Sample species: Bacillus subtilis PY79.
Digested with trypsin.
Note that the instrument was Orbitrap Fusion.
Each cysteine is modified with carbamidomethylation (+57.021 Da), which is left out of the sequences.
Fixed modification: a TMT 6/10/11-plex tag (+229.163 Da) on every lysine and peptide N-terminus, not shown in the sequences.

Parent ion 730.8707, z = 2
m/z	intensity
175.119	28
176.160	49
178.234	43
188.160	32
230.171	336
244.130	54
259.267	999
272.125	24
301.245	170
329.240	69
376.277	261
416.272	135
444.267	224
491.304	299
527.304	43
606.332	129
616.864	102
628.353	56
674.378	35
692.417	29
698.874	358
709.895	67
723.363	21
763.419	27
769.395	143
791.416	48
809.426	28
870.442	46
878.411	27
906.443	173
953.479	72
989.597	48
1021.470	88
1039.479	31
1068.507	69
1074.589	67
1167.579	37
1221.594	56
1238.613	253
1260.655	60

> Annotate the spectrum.
376.277 = y1, 491.304 = y2, 606.332 = y3, 769.395 = y4, 870.442 = y5, 329.240 = b1, 444.267 = b2, 953.479 = y6-CH4SO, 1068.507 = y7-CH4SO, 527.304 = b3-CH4SO, 628.353 = b4-CH4SO, 791.416 = b5-CH4SO, 906.443 = b6-CH4SO, 1021.470 = b7-CH4SO, 301.245 = a1, 416.272 = a2, 698.874 = prec-CH4SO++, 230.171 = whole tag

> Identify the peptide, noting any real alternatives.
VDM[Oxidation]TYN[Deamidated]DK (firm, 99%)

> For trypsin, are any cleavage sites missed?
No site was missed.

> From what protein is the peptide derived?
L-cystine-binding protein TcyA (tcyA, P42199), residues 192 to 199.

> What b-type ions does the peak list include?
b1 and b2.

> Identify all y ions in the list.
y1, y2, y3, y4 and y5.